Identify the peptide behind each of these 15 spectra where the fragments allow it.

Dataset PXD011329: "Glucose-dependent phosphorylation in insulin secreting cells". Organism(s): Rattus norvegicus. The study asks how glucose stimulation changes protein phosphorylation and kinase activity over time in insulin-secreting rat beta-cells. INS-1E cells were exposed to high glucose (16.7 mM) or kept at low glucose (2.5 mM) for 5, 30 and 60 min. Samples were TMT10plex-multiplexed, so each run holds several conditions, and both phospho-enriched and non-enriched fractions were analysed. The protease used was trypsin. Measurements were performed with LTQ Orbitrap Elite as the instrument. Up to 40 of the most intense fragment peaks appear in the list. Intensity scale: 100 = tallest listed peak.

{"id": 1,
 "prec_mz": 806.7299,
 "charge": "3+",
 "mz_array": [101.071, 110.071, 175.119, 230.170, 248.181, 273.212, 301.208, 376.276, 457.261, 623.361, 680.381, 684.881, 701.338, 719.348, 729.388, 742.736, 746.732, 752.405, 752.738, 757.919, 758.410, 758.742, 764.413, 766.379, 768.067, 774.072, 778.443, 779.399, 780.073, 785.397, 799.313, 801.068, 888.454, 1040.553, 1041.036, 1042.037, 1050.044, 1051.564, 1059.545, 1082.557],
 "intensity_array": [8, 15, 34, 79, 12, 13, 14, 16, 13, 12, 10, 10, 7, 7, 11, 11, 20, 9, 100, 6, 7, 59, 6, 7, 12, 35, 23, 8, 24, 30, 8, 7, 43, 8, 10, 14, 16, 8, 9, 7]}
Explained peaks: 175.119 y1; 230.170 cleaved tag; 273.212 a1; 301.208 b1; 457.261 b3-98; 623.361 y11^2; 680.381 y12^2; 774.072 prec-98^3; 785.397 prec-64^3; 799.313 b5; 888.454 y10
Candidates:
  [+229.1629]-ASS[+79.9663]EDM[+15.9949]LNK[+229.1629]PGSASSGVAR: about even
  [+229.1629]-AS[+79.9663]SEDM[+15.9949]LNK[+229.1629]PGSASSGVAR: less likely
Observed mass: 2417.168 Da

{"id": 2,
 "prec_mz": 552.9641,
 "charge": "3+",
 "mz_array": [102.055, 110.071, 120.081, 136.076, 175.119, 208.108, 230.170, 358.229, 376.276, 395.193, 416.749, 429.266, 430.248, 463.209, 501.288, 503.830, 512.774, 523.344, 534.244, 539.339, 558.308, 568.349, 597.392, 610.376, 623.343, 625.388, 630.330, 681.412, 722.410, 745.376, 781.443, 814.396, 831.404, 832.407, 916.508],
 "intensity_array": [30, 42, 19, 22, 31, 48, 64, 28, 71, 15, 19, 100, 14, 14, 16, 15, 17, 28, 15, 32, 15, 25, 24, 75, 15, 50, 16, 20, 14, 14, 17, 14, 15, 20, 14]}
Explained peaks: 120.081 imm(F); 230.170 cleaved tag; 358.229 b1; 376.276 y1; 429.266 b2; 523.344 y2; 597.392 a4; 610.376 y3; 625.388 b4; 681.412 y4; 781.443 b6-98
Candidates:
  [+229.1629]-QAPVSS[+79.9663]PASFK[+229.1629]: more likely than not
  [+229.1629]-QAPVS[+79.9663]SPASFK[+229.1629]: less likely
Observed mass: 1655.870 Da

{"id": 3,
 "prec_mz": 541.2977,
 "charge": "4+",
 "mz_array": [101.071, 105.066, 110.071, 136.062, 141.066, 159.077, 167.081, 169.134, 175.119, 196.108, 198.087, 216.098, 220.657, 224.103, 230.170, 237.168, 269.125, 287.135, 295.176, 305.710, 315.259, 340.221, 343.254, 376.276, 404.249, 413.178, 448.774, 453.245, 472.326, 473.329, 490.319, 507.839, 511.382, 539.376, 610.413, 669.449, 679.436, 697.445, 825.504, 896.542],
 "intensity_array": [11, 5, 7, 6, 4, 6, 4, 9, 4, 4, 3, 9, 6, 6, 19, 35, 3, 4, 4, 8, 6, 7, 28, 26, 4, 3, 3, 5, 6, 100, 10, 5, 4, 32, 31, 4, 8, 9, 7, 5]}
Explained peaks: 101.071 imm(Q); 141.066 int. AS-18; 159.077 int. AS; 198.087 int. SQ-18; 216.098 int. SQ; 230.170 cleaved tag; 237.168 y2^2; 269.125 int. ASQ-18; 287.135 int. ASQ; 315.259 a1; 343.254 b1; 376.276 y1; 448.774 y7-98^2; 473.329 y2; 511.382 a3; 539.376 b3; 610.413 b4; 669.449 y4; 679.436 b5-18; 697.445 b5; 825.504 b6; 896.542 b7
Candidates:
  [+229.1629]-LPVASQASQGTGS[+79.9663]PVPK[+229.1629]: more likely than not
  [+229.1629]-LPVASQAS[+79.9663]QGTGSPVPK[+229.1629]: less likely
  [+229.1629]-LPVASQASQGT[+79.9663]GSPVPK[+229.1629]: less likely
Observed mass: 2161.162 Da

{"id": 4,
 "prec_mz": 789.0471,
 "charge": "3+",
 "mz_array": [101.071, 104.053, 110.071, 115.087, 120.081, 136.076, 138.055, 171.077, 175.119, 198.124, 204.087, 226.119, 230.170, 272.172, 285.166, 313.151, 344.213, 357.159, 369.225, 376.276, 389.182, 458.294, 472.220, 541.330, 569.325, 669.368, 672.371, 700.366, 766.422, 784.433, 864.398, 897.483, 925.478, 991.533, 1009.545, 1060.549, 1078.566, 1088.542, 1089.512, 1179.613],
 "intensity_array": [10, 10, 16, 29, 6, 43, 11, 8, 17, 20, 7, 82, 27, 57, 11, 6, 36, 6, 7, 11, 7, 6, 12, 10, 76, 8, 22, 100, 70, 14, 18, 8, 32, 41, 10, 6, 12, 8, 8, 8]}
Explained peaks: 101.071 imm(Q); 104.053 imm(M); 136.076 imm(Y); 175.119 y1; 198.124 int. PQ-28; 226.119 int. PQ; 230.170 cleaved tag; 272.172 y2; 313.151 int. SPQ; 344.213 b1; 357.159 int. PQM; 389.182 int. PQY; 541.330 a3; 569.325 b3; 669.368 y7-98; 672.371 a4; 700.366 b4; 766.422 y8-98; 864.398 y8; 897.483 a6; 925.478 b6; 991.533 y10-98; 1060.549 a7; 1078.566 y11-98; 1088.542 b7; 1089.512 y10; 1179.613 y12-98
Candidates:
  [+229.1629]-NPQMPQYTSPQPGSALS[+79.9663]PR: highly likely
  [+229.1629]-NPQMPQYTSPQPGS[+79.9663]ALSPR: less likely
Share of listed intensity explained: 84% | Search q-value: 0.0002 | Observed mass: 2364.119 Da

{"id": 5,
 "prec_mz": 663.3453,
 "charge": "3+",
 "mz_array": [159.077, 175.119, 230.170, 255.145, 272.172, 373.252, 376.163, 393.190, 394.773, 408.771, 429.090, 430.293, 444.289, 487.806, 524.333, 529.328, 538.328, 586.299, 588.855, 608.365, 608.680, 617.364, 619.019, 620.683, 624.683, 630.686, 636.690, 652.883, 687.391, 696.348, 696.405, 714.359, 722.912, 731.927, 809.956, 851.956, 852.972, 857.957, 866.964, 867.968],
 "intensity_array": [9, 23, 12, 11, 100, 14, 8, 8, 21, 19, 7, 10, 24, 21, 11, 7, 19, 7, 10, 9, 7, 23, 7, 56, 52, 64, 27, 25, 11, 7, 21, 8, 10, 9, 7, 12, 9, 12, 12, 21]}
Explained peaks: 159.077 int. GT; 175.119 y1; 230.170 cleaved tag; 255.145 y2-17; 272.172 y2; 373.252 b3^2; 408.771 b4^2; 444.289 b5^2; 487.806 b6^2; 529.328 b7-18^2; 538.328 b7^2; 586.299 y6-98; 588.855 b8^2; 608.365 b9-18^2; 617.364 b9^2; 630.686 prec-98^3; 652.883 b10^2; 687.391 b11-18^2; 696.405 b11^2; 714.359 y8-98; 722.912 b12-18^2
Candidates:
  [+229.1629]-K[+229.1629]GTAASTTGASASS[+79.9663]PR: more likely than not
  [+229.1629]-K[+229.1629]GTAASTTGAS[+79.9663]ASSPR: less likely
Observed mass: 1987.014 Da

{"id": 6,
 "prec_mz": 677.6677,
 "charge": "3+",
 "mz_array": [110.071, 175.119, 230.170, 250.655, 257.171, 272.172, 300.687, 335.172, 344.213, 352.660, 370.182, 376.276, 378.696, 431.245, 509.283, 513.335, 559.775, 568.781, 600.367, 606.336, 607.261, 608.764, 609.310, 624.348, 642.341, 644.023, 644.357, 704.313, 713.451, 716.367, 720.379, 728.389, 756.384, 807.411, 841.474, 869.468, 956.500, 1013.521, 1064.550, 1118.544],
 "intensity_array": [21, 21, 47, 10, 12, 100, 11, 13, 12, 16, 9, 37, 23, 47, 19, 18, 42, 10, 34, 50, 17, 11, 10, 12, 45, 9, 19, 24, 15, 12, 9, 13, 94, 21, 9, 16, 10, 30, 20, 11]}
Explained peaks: 175.119 y1; 230.170 cleaved tag; 272.172 y2; 344.213 b1; 352.660 y6^2; 431.245 b2; 509.283 y5-98; 606.336 y6-98; 607.261 y5; 642.341 b4; 704.313 y6; 720.379 y7-98; 728.389 a5; 756.384 b5; 807.411 y8-98; 841.474 a6; 869.468 b6; 956.500 b7; 1013.521 b8; 1064.550 y11-98
Candidates:
  [+229.1629]-NSPNNISGISNPPGT[+79.9663]PR: almost certain
Share of listed intensity explained: 65% | Observed mass: 2029.981 Da

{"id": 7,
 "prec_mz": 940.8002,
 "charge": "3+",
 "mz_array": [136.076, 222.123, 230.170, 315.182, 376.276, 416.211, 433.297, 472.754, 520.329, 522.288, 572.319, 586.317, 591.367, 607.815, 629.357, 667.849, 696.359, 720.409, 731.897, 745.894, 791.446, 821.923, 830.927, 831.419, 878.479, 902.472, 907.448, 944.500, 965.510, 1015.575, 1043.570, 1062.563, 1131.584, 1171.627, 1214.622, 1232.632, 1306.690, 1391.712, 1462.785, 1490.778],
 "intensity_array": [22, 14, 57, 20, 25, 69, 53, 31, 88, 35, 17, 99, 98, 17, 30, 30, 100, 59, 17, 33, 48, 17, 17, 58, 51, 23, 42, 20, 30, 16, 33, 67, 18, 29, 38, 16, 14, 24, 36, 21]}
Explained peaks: 136.076 imm(Y); 230.170 cleaved tag; 315.182 b3^2; 376.276 y1; 416.211 b5^2; 433.297 y2; 472.754 b6^2; 520.329 y3; 522.288 b7^2; 586.317 b8^2; 591.367 y4; 629.357 b3; 667.849 b9^2; 696.359 b10^2; 720.409 y5; 745.894 b11^2; 791.446 y6; 830.927 b13-98^2; 831.419 b5; 878.479 y7; 944.500 b6; 965.510 y8; 1015.575 a7; 1043.570 b7; 1062.563 y9; 1131.584 y10-98; 1171.627 b8; 1232.632 y11-98; 1391.712 b10; 1462.785 a11; 1490.778 b11
Candidates:
  [+229.1629]-RQDSDLVQYGVTS[+79.9663]PSSAEASGK[+229.1629]: almost certain
Share of listed intensity explained: 87% | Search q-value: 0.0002 | Observed mass: 2819.379 Da

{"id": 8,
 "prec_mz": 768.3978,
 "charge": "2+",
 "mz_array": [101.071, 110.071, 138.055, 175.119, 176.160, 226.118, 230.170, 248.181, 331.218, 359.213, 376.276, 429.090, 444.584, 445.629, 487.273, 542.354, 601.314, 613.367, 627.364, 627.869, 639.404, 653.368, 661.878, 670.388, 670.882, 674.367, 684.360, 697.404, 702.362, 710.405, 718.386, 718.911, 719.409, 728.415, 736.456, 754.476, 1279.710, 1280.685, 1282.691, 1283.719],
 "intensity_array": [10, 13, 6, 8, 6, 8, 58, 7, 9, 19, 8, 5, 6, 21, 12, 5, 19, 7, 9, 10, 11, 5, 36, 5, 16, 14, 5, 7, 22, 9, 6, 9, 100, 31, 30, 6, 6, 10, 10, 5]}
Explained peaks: 101.071 imm(Q); 230.170 cleaved tag; 331.218 a1; 359.213 b1; 487.273 b2; 542.354 y3-98; 601.314 b3; 627.364 b7^2; 627.869 b7^2 iso1; 639.404 y4-98; 661.878 b8-98^2; 674.367 a4; 702.362 b4; 719.409 prec-98^2; 736.456 y5-98
Candidates:
  [+229.1629]-EQNTPPK[+229.1629]S[+79.9663]P: almost certain
Share of listed intensity explained: 62% | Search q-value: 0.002 | Observed mass: 1534.781 Da

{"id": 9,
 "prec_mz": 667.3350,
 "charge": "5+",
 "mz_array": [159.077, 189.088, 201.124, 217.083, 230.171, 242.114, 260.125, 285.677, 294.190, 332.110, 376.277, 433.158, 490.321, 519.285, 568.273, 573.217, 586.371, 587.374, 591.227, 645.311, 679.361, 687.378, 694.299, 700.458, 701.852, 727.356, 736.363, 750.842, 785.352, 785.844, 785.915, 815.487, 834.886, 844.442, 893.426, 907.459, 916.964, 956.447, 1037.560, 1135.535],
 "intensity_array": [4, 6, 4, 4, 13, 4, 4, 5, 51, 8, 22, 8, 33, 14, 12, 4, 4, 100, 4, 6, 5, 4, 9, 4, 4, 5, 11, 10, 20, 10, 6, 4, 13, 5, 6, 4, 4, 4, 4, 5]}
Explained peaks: 159.077 int. SA; 189.088 int. TS; 201.124 int. LS; 217.083 int. SE; 230.171 cleaved tag; 242.114 int. SAT-18; 260.125 int. SAT; 285.677 y3-17^2; 294.190 y3^2; 332.110 int. SED; 376.277 y1; 433.158 int. TSED; 490.321 y2; 568.273 b8-98^2; 587.374 y3; 645.311 b10-98^2; 694.299 b10^2; 700.458 y4; 701.852 b11-98^2; 750.842 b11^2; 785.352 b12-18^2; 785.844 b12-17^2; 815.487 y5; 834.886 b13-18^2; 844.442 b14-98^2; 893.426 b14^2; 956.447 b16-18^2; 1135.535 b8-98
Candidates:
  [+229.1629]-EVSS[+79.9663]RPST[+79.9663]PGLSVVSGISATSEDIPNK[+229.1629]: less likely
  [+229.1629]-EVS[+79.9663]SRPST[+79.9663]PGLSVVSGISATSEDIPNK[+229.1629]: less likely
  [+229.1629]-EVSSRPS[+79.9663]T[+79.9663]PGLSVVSGISATSEDIPNK[+229.1629]: less likely
  [+229.1629]-EVSS[+79.9663]RPS[+79.9663]TPGLSVVSGISATSEDIPNK[+229.1629]: less likely
Observed mass: 3331.639 Da

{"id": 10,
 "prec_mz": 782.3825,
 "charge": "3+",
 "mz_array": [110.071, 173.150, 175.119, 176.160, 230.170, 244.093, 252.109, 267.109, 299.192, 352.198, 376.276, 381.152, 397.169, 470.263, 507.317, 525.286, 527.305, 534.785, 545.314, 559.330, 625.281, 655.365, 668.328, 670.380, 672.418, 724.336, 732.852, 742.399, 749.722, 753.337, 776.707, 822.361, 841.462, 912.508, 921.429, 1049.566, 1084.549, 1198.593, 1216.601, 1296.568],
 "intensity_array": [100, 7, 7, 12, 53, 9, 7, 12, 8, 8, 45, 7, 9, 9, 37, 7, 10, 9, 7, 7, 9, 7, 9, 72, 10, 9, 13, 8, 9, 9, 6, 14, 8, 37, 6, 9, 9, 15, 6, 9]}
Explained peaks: 110.071 imm(H); 230.170 cleaved tag; 244.093 int. NE; 252.109 int. NH; 267.109 int. HE; 376.276 y1; 381.152 int. ENH; 397.169 b1; 507.317 y2; 525.286 y6^2; 527.305 b3-98; 625.281 b3; 655.365 b5-98; 668.328 b11-98^2; 670.380 y3; 732.852 b12-98^2; 742.399 b6-98; 749.722 prec-98^3; 753.337 b5; 776.707 prec-17^3; 822.361 b6-18; 841.462 b7-98; 912.508 y5; 921.429 b7-18; 1049.566 y6; 1084.549 b9-98; 1198.593 b10-98; 1296.568 b10
Candidates:
  [+229.1629]-S[+79.9663]LDGASVNENHEIYMK[+229.1629]: almost certain
Share of listed intensity explained: 85% | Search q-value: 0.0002 | Observed mass: 2344.126 Da

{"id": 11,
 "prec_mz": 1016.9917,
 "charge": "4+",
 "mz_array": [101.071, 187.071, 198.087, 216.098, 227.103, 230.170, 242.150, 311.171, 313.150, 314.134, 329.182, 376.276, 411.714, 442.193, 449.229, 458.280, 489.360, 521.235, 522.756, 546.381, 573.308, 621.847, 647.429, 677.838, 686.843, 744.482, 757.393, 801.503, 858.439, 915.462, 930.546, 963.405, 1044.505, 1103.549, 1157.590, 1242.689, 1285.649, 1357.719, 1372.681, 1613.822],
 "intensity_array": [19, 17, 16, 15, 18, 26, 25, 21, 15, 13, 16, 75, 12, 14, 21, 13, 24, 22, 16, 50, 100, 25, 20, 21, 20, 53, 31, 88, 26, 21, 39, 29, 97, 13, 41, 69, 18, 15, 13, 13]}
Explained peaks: 101.071 imm(Q); 187.071 int. GE; 198.087 int. QS-18; 216.098 int. QS; 227.103 int. PE; 230.170 cleaved tag; 242.150 int. LQ; 311.171 int. LQS-18; 313.150 int. PSQ; 329.182 int. LQS; 376.276 y1; 442.193 int. PSQE; 458.280 b2; 489.360 y2; 546.381 y3; 573.308 b3; 621.847 y10^2; 647.429 y4; 744.482 y5; 757.393 b5; 801.503 y6; 858.439 b6; 915.462 b7; 930.546 y7; 1044.505 b8; 1157.590 b9; 1242.689 y10; 1285.649 b10; 1357.719 y11; 1372.681 b11; 1613.822 b13
Candidates:
  [+229.1629]-EVDPSTGELQSLQMPES[+79.9663]EGPSSLDPSQEGPTGLK[+229.1629]: less likely
  [+229.1629]-EVDPSTGELQSLQMPESEGPS[+79.9663]SLDPSQEGPTGLK[+229.1629]: less likely
  [+229.1629]-EVDPSTGELQSLQMPESEGPSS[+79.9663]LDPSQEGPTGLK[+229.1629]: less likely
Observed mass: 4063.938 Da

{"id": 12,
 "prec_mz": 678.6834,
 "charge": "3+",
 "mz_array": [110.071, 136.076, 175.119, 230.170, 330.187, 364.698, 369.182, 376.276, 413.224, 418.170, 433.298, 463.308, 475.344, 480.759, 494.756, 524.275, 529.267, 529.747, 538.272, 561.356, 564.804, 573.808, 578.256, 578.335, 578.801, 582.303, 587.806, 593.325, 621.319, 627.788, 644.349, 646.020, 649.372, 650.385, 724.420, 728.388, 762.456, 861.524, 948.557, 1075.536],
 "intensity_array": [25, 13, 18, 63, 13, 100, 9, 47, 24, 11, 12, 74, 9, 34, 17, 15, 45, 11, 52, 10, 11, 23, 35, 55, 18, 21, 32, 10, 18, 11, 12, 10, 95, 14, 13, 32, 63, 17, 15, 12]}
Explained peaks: 136.076 imm(Y); 230.170 cleaved tag; 330.187 b4^2; 364.698 b5-98^2; 376.276 y1; 413.224 b6-98^2; 463.308 y2; 494.756 b7-98^2; 538.272 b8-98^2; 578.256 b8-18^2; 578.335 y3; 587.806 b9-98^2; 627.788 b9-18^2; 644.349 b10-98^2; 646.020 prec-98^3; 649.372 y4; 728.388 b5-98; 762.456 y5; 861.524 y6; 948.557 y7; 1075.536 b8-98
Candidates:
  [+229.1629]-RESGS[+79.9663]PYSVLADSK[+229.1629]: almost certain
Share of listed intensity explained: 71% | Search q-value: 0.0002 | Observed mass: 2033.028 Da

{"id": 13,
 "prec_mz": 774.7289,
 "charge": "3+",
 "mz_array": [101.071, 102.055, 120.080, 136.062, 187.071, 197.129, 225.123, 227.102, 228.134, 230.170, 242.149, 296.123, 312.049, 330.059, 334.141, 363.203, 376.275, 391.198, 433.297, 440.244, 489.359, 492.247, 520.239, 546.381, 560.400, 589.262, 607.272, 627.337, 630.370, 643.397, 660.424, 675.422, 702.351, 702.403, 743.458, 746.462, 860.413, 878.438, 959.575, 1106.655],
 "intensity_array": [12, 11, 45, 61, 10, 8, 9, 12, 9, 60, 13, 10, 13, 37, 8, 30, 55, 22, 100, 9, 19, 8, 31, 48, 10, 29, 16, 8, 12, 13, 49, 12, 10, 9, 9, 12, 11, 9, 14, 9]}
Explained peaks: 102.055 imm(E); 230.170 cleaved tag; 376.275 y1; 489.359 y2; 560.400 y3; 675.422 y4; 746.462 y5
Candidates:
  [+229.1629]-VLS[+79.9663]TS[+79.9663]TDLEAAVADALK[+229.1629]: less likely
  [+229.1629]-VLS[+79.9663]TST[+79.9663]DLEAAVADALK[+229.1629]: less likely
  [+229.1629]-VLS[+79.9663]T[+79.9663]STDLEAAVADALK[+229.1629]: less likely
  [+229.1629]-VLST[+79.9663]S[+79.9663]TDLEAAVADALK[+229.1629]: less likely
Observed mass: 2321.165 Da

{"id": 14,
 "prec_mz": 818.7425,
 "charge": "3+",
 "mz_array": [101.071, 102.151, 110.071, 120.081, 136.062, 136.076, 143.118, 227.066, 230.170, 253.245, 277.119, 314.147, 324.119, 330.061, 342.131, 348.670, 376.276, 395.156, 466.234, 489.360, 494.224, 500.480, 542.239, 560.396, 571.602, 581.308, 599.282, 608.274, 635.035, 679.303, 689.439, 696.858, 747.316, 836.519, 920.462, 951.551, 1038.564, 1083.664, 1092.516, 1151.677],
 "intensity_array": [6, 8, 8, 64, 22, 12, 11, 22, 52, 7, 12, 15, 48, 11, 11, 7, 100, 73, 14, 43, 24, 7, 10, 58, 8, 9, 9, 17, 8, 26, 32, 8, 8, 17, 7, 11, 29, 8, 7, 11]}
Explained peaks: 101.071 imm(Q); 120.081 imm(F); 227.066 b2-98; 230.170 cleaved tag; 277.119 int. FE; 314.147 int. NAQ; 324.119 b3-98; 376.276 y1; 395.156 b4-98; 489.360 y2; 494.224 b5-98; 560.396 y3; 581.308 int. PAVNAQ; 679.303 b7-98; 689.439 y4; 1038.564 y7
Candidates:
  [+42.0106]-S[+79.9663]DPAVNAQLDGIISDFEALK[+229.1629]: almost certain
Share of listed intensity explained: 71% | Observed mass: 2453.206 Da

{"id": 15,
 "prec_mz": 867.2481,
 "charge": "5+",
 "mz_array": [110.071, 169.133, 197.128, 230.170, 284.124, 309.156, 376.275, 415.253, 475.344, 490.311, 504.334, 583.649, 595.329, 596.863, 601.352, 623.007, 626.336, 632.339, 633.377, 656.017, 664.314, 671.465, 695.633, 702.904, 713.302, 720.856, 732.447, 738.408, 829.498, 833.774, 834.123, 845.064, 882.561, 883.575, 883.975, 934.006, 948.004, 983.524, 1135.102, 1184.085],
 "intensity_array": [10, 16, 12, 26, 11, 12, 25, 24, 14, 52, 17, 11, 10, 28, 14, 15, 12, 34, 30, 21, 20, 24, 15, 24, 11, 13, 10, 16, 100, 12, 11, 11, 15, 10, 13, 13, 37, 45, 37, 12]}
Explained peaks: 110.071 imm(H); 169.133 int. PV-28; 197.128 int. PV; 230.170 cleaved tag; 284.124 int. PGE; 376.275 y1; 415.253 y5^2; 504.334 y2; 596.863 b7^2; 601.352 b4; 632.339 b14^3; 633.377 y3; 656.017 b15^3; 702.904 b9^2; 732.447 y4; 738.408 b5; 829.498 y5; 883.975 b13^2; 948.004 b14^2; 983.524 b15^2; 1135.102 y16-98^2; 1184.085 y16^2
Candidates:
  [+229.1629]-NGLSHPK[+229.1629]PDSSSTQAPGEES[+79.9663]ETEK[+229.1629]EIPVEQK[+229.1629]: about even
  [+229.1629]-NGLSHPK[+229.1629]PDSSSTQAPGEESET[+79.9663]EK[+229.1629]EIPVEQK[+229.1629]: less likely
Observed mass: 4331.204 Da